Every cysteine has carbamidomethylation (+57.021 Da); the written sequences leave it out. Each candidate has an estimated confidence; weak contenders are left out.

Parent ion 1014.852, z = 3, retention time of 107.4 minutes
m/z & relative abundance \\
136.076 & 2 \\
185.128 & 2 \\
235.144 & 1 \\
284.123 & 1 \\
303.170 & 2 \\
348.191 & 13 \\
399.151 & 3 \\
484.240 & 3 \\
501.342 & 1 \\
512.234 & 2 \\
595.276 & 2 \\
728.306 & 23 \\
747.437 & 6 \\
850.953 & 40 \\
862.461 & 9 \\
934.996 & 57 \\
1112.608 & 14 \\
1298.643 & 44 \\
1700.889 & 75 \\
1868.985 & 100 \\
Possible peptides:
  AIYVPADDLTDPAPATTFAHLDATTVLSR (90%)
Matched intensity: 92%
Backbone bonds with an ion: 8 of 28
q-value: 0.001
Protein match: ATP synthase F(1) complex subunit beta, mitochondrial (ATP5F1B, P06576)
Fragment annotation:
747.437  y(7)
862.461  y(8)
1112.608  y(10)
1700.889  y(16)
850.953  y(16)^2+
1868.985  y(18)
934.996  y(18)^2+
1298.643  y(25)^2+
185.128  b(2)
348.191  b(3)
284.123  internal PAD
399.151  internal PADD
512.234  internal PADDL
136.076  immonium Y

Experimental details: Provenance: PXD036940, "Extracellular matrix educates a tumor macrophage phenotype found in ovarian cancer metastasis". Origin (species): Homo sapiens. Decellularized tissue sections; ECM enriched, solubilized in 8 M urea, reduced, alkylated, Lys-C and trypsin digested; label-free nanoUPLC-MS/MS (Orbitrap), Mascot search. Experimental condition: clinical group: ovarian cancer metastasis; extract: ECM enrichment, urea solubilization, trypsin digest. Proteins were proteolysed with trypsin. MS used: Q Exactive.